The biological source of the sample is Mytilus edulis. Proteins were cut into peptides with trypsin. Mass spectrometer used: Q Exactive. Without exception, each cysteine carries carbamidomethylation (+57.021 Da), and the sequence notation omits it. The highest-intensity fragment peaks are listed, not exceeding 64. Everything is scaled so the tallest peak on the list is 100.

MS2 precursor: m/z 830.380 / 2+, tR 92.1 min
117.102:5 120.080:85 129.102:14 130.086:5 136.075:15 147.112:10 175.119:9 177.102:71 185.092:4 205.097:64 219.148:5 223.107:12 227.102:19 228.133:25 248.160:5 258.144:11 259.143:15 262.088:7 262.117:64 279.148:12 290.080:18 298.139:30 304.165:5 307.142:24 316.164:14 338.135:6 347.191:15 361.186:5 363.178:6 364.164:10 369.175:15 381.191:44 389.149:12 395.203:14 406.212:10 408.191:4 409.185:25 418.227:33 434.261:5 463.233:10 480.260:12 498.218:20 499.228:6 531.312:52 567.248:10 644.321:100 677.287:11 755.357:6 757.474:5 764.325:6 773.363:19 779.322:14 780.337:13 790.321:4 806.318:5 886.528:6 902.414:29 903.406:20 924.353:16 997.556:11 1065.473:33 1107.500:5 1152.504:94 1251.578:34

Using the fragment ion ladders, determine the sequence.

Precursor neutral mass is 1658.745 Da (m/z 830.380, charge state 2+).

y series, C-terminal end first, starting from the mass of water plus a proton (19.018):
y1 147.112: +128.094 = K
y3 347.191: +200.079 = possibly A + E
y4 418.227: +71.036 = A
y6 644.321: +226.094 = possibly E + P
y7 773.363: +129.042 = E
y8 902.414: +129.051 = E
y9 1065.473: +163.059 = Y
y10 1152.504: +87.031 = S
y11 1251.578: +99.074 = V
MH+ exceeds the last y ion by 408.17, corresponding to a gap, left open

Stepping through the b ions from the N-terminus, beginning from a proton (1.007):
b2 205.097: +204.090 = possibly F + G
b3 262.117: +57.020 = G
b4 409.185: +147.068 = F

So far the sequence reads <204.090>GFVSYEE<226.094>A<200.079>K, with masses in place of the unread parts.

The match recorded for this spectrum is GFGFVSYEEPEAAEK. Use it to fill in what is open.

204.090 = GF (calculated 204.090)
226.094 = PE (calculated 226.095)
200.079 = AE (calculated 200.080)
Its calculated mass is 1658.746 Da, and the precursor gives 1658.745.

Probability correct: 99%
Marked peaks: y1+ (147.112); y3+ (347.191); y4+ (418.227); y6+ (644.321); y7+ (773.363); y8+ (902.414); y9+ (1065.473); y10+ (1152.504); y11+ (1251.578); b2+ (205.097); b3+ (262.117); b4+ (409.185); y1-H2O+ (129.102); y1-NH3+ (130.086); y2-H2O+ (258.144); y7-H2O+ (755.357); a2+ (177.102); a4+ (381.191); internal EP (227.102); internal PEA (298.139); internal GFV (304.165); internal PEAA (369.175); internal PEAAE (498.218); imm. F (120.080); imm. Y (136.075)